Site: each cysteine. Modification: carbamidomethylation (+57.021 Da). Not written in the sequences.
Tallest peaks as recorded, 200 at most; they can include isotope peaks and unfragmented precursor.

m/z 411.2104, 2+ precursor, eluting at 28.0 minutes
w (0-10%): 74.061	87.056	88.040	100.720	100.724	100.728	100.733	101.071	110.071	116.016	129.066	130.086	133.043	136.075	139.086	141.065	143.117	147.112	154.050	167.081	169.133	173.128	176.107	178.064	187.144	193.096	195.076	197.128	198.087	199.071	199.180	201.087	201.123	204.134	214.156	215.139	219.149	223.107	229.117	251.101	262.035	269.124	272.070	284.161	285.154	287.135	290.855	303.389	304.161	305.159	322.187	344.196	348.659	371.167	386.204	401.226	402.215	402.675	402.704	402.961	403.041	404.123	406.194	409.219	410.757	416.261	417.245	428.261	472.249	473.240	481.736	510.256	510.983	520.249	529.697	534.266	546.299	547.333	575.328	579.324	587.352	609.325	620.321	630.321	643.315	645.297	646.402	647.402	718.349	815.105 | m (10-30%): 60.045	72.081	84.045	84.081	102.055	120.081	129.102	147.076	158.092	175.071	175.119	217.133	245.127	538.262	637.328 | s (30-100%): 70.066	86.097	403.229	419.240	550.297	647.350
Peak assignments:
60.045,a1
70.066,immonium P
72.081,immonium V
84.045,immonium E-H2O
102.055,immonium E
120.081,immonium F
147.076,a2
158.092,y1-NH3
175.071,b2
175.119,y1
201.123,internal VE-CO
217.133,internal PF-CO
229.117,internal VE
245.127,internal PF
287.135,y2-NH3
304.161,y2
344.196,internal PFV
386.204,y3-NH3
403.229,y3
473.240,internal PFVE
550.297,y4
630.321,y5-NH3
647.350,y5
Putative peptide: SSPFVER
Conf.: 0.99
Runners-up: -
Monoisotopic mass: 820.4079 Da; Precursor error: -2.0 ppm; Cleavages seen: 5 of 6; Measured neutral mass: 820.406 Da
Likely interfering peptide: NAVESFR, charge 2, m/z 411.71; its peaks: b3 285.154, y2 322.187, y3 409.219, y4 538.262, y5 637.328

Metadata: Biological source: Schistosoma mansoni. Sample conditions: material: esophageal fragment of adult worm; time: adult, 45 days after mouse infection. The enzyme used for digestion was trypsin. The mass spectrometer was Q Exactive HF.